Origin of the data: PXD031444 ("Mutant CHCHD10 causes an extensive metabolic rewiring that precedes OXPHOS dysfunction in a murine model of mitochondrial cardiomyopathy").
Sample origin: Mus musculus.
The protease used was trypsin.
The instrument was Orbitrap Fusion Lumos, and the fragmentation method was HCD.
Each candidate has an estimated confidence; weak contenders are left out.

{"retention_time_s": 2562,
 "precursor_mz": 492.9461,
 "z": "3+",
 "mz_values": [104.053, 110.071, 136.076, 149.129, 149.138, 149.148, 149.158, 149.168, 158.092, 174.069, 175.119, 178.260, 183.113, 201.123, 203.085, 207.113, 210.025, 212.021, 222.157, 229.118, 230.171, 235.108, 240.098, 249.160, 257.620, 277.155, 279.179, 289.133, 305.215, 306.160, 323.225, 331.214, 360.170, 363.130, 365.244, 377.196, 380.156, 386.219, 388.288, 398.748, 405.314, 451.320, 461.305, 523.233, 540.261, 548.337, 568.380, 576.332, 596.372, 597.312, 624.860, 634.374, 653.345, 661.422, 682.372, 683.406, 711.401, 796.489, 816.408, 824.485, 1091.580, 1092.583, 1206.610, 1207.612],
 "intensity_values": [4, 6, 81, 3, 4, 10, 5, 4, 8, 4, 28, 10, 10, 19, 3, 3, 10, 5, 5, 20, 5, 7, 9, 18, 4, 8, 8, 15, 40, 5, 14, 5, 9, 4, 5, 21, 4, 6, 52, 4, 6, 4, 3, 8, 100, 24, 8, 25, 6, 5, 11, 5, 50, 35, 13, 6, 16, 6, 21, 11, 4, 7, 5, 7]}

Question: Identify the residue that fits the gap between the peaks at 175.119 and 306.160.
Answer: Gap of 131.041 observed, consistent with residue mass 131.040 for methionine (M).

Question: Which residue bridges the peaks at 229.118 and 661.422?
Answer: Gap 432.304: lysine (K) with a TMTpro tag, residue mass 432.302.

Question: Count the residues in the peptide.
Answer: 9 amino acid residues.

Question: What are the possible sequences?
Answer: IDK[+304.2071]YLYAMR (99%)

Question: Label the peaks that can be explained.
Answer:
104.053 immonium M
136.076 immonium Y
158.092 y1-NH3
175.119 y1
201.123 a2
203.085 AM internal
207.113 YA-CO internal
229.118 b2
235.108 YA internal
249.160 YL-CO internal
277.155 YL internal
289.133 y2-NH3
305.215 cleaved tag
306.160 y2
331.214 b3^2
360.170 y3-NH3
377.196 y3
523.233 y4-NH3
540.261 y4
548.337 DK[+304.2071] internal
568.380 K[+304.2071]Y-CO internal
596.372 K[+304.2071]Y internal
624.860 y7^2
653.345 y5
661.422 b3
682.372 y8^2
711.401 DK[+304.2071]Y internal
796.489 a4
816.408 y6
824.485 b4

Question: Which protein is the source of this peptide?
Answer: Hexokinase-1 (Hk1, P17710), residues 78 to 86.